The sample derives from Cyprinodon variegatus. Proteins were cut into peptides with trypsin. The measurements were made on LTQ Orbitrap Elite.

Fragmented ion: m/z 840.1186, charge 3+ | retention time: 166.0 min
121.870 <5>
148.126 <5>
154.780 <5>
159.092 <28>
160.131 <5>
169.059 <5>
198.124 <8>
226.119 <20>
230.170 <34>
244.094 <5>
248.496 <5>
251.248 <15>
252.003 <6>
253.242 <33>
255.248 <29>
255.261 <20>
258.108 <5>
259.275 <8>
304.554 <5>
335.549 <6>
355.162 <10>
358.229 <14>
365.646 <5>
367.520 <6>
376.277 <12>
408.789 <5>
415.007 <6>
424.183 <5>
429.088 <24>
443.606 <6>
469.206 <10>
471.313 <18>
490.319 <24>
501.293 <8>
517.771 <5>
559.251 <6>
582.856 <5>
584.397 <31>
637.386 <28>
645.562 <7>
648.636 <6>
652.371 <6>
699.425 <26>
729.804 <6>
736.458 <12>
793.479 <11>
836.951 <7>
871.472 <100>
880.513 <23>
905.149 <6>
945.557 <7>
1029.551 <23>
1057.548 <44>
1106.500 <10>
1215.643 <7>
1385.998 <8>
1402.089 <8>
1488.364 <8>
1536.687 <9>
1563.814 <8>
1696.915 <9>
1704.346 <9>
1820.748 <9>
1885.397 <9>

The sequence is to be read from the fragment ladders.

A neutral mass of 2517.334 Da follows from the precursor at m/z 840.1186 with charge 3+.

The y series is read from the C-terminus and starts from water plus a proton (19.018):
y1 376.277: +357.259 = K(+229.16)
y2 490.319: +114.042 = N
y3 637.386: +147.067 = F
y4 736.458: +99.072 = V
y5 793.479: +57.021 = G
y6 880.513: +87.034 = S
Intact peptide (MH+) less the final y ion: 1637.83 = an open gap

Reading from the N-terminal end, the b series starts at a proton (1.007):
b1 358.229: +357.222 = Q with the terminal +229.16
b2 471.313: +113.084 = L/I
b3 584.397: +113.084 = L/I
b4 699.425: +115.028 = a gap consistent with D
b6 871.472: +172.047 = perhaps D + G (order unknown)
b7 1057.548: +186.076 = W

Joining the ladders at b 1057.548 and y 880.513: 581.29 = an open gap

So far the sequence reads (tmt)-QLL[115.028 Da][172.047 Da]W[581.29 Da]SGVFNK(tmt), with masses in place of the unread parts. Read L as L or I.

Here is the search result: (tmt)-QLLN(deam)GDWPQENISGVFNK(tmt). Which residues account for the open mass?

N(deam) weighs 115.027, for the gap of 115.028.
GD weighs 172.048, for the gap of 172.047.
PQENI weighs 581.281, for the gap of 581.29.
The whole peptide comes to 2517.327 Da, against 2517.334 measured.

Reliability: 99%
Fragment assignments: 159.092 -> imm(W) | 198.124 -> internal PQ-CO | 226.119 -> internal PQ | 230.170 -> tag ion | 244.094 -> internal EN | 258.108 -> internal QE | 355.162 -> internal PQE | 358.229 -> b1 | 376.277 -> y1 | 469.206 -> internal PQEN | 471.313 -> b2 | 490.319 -> y2 | 584.397 -> b3 | 637.386 -> y3 | 699.425 -> b4 | 736.458 -> y4 | 793.479 -> y5 | 871.472 -> b6 | 880.513 -> y6 | 1029.551 -> a7 | 1057.548 -> b7